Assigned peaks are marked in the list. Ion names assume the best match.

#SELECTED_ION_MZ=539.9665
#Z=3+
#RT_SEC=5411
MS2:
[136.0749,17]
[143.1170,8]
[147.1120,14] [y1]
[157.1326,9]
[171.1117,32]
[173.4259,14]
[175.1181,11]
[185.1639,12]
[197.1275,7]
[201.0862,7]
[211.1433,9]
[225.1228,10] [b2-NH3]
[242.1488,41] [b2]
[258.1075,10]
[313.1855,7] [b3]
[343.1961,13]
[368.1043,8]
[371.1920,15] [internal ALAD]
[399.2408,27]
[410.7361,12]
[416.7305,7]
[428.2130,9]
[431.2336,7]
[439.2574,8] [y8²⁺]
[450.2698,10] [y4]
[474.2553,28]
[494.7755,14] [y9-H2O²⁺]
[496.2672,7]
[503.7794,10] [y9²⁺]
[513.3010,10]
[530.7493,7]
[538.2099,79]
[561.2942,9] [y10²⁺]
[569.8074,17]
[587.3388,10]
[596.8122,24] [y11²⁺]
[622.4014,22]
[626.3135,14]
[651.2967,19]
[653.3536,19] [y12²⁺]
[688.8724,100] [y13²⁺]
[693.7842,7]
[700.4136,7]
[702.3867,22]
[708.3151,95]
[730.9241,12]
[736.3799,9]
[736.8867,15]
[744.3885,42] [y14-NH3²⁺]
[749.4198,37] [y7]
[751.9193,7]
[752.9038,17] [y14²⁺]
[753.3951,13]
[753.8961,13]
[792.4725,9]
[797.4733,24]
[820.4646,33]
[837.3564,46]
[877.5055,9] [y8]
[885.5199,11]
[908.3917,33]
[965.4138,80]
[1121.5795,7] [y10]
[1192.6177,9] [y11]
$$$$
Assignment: LQALADEKGLEFGVK
Estimated probability: 99%
Competing matches: -
Precursor error: +0.2 ppm; Explained intensity: 32%

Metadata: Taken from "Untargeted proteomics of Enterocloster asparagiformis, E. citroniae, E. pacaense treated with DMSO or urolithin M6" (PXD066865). Conditions of this sample: material: cell lysate; treatment: vehicle (DMSO); time: 4 h. Proteolysis was carried out with trypsin. Note that the instrument was Orbitrap Fusion.